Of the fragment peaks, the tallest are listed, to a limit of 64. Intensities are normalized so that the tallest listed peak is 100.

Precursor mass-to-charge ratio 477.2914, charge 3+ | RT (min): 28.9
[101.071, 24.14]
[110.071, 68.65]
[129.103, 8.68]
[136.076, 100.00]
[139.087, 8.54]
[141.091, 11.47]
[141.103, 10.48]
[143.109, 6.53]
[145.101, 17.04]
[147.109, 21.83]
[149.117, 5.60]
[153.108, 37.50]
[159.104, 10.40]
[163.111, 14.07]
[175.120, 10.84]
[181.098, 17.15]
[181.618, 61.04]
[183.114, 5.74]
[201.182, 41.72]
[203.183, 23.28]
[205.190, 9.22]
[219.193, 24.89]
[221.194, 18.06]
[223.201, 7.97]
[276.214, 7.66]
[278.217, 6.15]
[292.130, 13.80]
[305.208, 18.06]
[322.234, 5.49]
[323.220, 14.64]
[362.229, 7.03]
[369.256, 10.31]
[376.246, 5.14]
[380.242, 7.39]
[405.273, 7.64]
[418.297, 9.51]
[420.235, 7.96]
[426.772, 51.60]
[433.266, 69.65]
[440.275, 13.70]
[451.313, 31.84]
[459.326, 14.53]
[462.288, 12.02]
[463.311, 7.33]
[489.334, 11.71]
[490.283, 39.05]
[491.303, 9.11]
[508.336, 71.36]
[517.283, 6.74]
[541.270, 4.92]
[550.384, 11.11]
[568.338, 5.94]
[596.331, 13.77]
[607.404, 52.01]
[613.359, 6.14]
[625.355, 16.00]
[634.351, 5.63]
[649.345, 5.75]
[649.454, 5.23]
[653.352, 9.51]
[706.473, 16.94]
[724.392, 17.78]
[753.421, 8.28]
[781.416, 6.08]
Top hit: (itraq8)-GSFGQVVK(itraq8), probability 90%
Modifications: an iTRAQ 8-plex tag on the N-terminus and an iTRAQ 8-plex tag on K8; Theoretical neutral mass: 1428.8550 Da; Cleavages seen: 7 of 7; Observed mass: 1428.852 Da; Order not fixed by the main ion series: none
Assigned peaks: 101.071 [immonium Q]; 362.229 [b(1)]; 451.313 [y(1)]; 491.303 [y(6)^2]; 550.384 [y(2)]; 568.338 [a(3)]; 596.331 [b(3)]; 625.355 [a(4)]; 649.454 [y(3)]; 653.352 [b(4)]; 753.421 [a(5)]; 781.416 [b(5)]

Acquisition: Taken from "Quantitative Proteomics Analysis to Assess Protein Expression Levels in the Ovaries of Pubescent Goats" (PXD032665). Taxonomy: Capra hircus. Recorded for this sample: strain: Anhui white goat; material: ovary; itraq mix: prepubertal and pubertal ovaries. Digest: trypsin. Measured on Q Exactive HF.